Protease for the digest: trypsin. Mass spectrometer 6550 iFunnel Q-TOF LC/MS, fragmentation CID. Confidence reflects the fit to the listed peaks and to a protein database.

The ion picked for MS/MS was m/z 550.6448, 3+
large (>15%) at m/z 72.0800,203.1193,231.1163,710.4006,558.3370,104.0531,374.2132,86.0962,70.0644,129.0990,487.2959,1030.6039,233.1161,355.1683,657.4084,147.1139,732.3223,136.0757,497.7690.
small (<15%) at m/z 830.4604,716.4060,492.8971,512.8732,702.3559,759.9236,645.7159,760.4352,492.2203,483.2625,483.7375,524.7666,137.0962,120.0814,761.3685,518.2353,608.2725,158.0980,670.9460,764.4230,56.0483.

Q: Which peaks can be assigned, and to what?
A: immonium P (70.0644) | immonium V (72.0800) | immonium L/I (86.0962) | immonium M (104.0531) | immonium F (120.0814) | immonium Y (136.0757) | a2 (203.1193) | b2 (231.1163) | y3 (374.2132) | y4 (487.2959) | b4 (492.2203) | y5 (558.3370) | y6 (657.4084) | y12^2+ (710.4006) | b7 (830.4604) | y9 (1030.6039)

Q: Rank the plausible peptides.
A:
1. MVFNKPLYVALAQR, probability 99%

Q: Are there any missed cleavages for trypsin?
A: No site was missed.

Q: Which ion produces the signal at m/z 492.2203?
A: The ion b4 gives the peak at m/z 492.2203; it corresponds to the first 4 residues (MVFN), charge 1+.

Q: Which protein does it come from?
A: Polyadenylate-binding protein (L484_002253, W9SEC5, Morus notabilis), residues 374 to 387.

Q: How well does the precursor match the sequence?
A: Taking 550.6447 as the calculated m/z, the error equals +0.2 ppm.